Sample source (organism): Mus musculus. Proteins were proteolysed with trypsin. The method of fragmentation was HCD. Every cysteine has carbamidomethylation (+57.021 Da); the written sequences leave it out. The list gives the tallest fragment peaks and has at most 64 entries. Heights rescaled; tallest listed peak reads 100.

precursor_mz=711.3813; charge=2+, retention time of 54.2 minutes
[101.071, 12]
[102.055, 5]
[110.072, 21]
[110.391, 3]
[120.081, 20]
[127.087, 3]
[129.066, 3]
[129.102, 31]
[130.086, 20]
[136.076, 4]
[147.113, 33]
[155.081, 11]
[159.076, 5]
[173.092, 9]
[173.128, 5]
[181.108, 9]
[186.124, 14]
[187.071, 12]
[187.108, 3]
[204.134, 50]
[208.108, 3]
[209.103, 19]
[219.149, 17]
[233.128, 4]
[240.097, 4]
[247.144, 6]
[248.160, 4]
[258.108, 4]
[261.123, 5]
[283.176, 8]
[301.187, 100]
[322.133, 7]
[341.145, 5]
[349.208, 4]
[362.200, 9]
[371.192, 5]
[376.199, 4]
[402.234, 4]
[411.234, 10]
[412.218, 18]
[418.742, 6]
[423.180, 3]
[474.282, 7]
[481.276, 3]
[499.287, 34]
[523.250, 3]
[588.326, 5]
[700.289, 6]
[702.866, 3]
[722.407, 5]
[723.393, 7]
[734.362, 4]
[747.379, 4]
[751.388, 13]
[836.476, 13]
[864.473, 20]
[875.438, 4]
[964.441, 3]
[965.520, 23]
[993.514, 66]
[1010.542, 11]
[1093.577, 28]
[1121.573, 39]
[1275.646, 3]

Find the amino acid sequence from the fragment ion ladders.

The precursor at m/z 711.3813, charge 2+, has a neutral mass of 1420.748 Da.

y ladder as read from the C-terminus, with water plus a proton (19.018) as the base:
y1 147.113: +128.095 = K
y2 204.134: +57.021 = G
y3 301.187: +97.053 = P
Difference between MH+ and the last y ion: 1120.57 = an unassigned stretch

For the b series, read from the N-terminus and start from a proton (1.007):
b2 247.144: +246.137 = a gap that may be F + V (this step gives no order)
b4 474.282: +227.138 = a gap that may be A + R, or L/I + N, or Q + V (this step gives no order)
b5 588.326: +114.044 = N
b6 751.388: +163.062 = Y
b7 864.473: +113.085 = L/I
b8 993.514: +129.041 = E
b9 1121.573: +128.059 = Q
b11 1275.646: +154.073 = a gap that may be G + P (this step gives no order)
Last b ion to MH+ minus water: 128.10 = K

Putting the steps together: {246.137}{227.138}NYLEQPGK. This is not a full sequence. Leu and Ile weigh the same, so both are written L.

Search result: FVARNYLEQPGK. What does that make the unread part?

Gap 246.137 -> FV (246.137)
Gap 227.138 -> AR (227.138)
The peptide's calculated mass is 1420.746 Da.

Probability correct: 0.99
Explained peaks: imm(Q) (101.071), imm(E) (102.055), imm(F) (120.081), PG-CO internal (127.087), y1-H2O (129.102), y1-NH3 (130.086), imm(Y) (136.076), y1 (147.113), PG internal (155.081), y2-H2O (186.124), y2-NH3 (187.108), y2 (204.134), a2 (219.149), EQ-H2O internal (240.097), b2 (247.144), EQ internal (258.108), y3-H2O (283.176), y3 (301.187), LEQ internal (371.192), b6 2+ (376.199), y4-H2O (411.234), y4-NH3 (412.218), b4 (474.282), b5 (588.326), precursor-NH3 2+ (702.866), a6 (723.393), b6-NH3 (734.362), b6 (751.388), a7 (836.476), b7 (864.473), a8 (965.520), b8 (993.514), a9 (1093.577), b9 (1121.573), b11 (1275.646)